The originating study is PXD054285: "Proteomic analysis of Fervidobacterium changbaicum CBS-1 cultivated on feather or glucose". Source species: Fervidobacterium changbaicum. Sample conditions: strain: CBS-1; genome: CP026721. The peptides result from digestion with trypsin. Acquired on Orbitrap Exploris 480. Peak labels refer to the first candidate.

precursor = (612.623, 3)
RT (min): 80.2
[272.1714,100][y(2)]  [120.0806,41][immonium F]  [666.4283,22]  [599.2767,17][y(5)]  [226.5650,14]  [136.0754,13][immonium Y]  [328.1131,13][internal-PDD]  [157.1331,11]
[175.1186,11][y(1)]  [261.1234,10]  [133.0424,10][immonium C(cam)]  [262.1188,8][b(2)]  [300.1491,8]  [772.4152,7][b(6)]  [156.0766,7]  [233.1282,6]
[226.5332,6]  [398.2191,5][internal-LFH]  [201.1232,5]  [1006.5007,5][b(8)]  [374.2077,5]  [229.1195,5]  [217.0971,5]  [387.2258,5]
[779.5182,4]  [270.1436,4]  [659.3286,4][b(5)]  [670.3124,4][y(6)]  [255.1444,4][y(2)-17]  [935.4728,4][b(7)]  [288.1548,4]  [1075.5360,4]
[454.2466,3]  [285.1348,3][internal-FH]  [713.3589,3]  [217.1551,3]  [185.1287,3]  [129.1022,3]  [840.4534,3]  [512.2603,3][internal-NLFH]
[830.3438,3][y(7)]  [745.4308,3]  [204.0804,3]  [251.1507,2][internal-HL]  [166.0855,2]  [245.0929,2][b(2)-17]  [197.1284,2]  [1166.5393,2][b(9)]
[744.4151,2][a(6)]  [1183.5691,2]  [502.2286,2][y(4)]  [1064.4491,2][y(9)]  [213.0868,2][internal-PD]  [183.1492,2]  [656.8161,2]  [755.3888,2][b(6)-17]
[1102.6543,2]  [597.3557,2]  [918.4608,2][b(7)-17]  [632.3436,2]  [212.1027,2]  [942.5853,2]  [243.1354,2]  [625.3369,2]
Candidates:
1. FNLFHLYAC(cam)APDDPR 98%
Formula: C84H118N22O23S | Backbone bonds with an ion: 10 of 14 | Measured neutral mass: 1834.847 Da | Order not shown by the fragments: F1-N2, L3-H5